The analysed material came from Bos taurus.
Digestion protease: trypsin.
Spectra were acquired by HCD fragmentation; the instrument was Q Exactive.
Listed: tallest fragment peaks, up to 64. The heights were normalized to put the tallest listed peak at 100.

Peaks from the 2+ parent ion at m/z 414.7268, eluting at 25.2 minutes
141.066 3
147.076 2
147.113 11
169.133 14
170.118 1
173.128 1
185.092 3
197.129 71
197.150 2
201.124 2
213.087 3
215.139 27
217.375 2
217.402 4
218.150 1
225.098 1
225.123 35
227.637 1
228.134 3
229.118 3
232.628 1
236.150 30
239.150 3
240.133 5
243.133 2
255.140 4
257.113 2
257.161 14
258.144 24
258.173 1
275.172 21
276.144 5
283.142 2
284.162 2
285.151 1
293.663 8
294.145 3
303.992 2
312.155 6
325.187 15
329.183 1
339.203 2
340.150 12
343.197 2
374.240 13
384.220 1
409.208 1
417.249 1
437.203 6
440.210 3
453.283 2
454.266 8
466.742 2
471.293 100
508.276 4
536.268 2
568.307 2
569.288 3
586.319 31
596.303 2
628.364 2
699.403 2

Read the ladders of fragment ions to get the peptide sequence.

Taking the precursor at m/z 414.7268 with its charge of 2+, we get a neutral mass of 827.439 Da.

y ions read from the C-terminal end; the starting point is water plus a proton (19.018):
y1 147.113: +128.095 = K
y2 275.172: +128.059 = Q
y3 374.240: +99.068 = V
y4 471.293: +97.053 = P
y5 586.319: +115.026 = D
y6 699.403: +113.084 = L/I
Difference between MH+ and the last y ion: 129.04 = E

Assigned peptide ELDPVQK, theoretical mass 827.439 Da. Caveat: nothing in these steps tells L from I.

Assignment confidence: high
Fragment matches:
- y1, 147.113
- y2, 275.172
- y3, 374.240
- y4, 471.293
- y4++, 236.150
- y5, 586.319
- y5++, 293.663
- y6, 699.403
- b2, 243.133
- y2-H2O, 257.161
- y2-NH3, 258.144
- y4-H2O, 453.283
- y4-NH3, 454.266
- y4-NH3++, 227.637
- y5-H2O, 568.307
- y5-NH3, 569.288
- y5-NH3++, 285.151
- b2-H2O, 225.123
- b3-H2O, 340.150
- b4-H2O, 437.203
- b5-H2O, 536.268
- a2, 215.139
- int(PV-CO), 169.133
- int(DP-CO), 185.092
- int(PV), 197.129
- int(LD-CO), 201.124
- int(DP), 213.087
- int(VQ), 228.134
- int(LD), 229.118
- int(DPV), 312.155
- int(PVQ), 325.187
- int(DPVQ), 440.210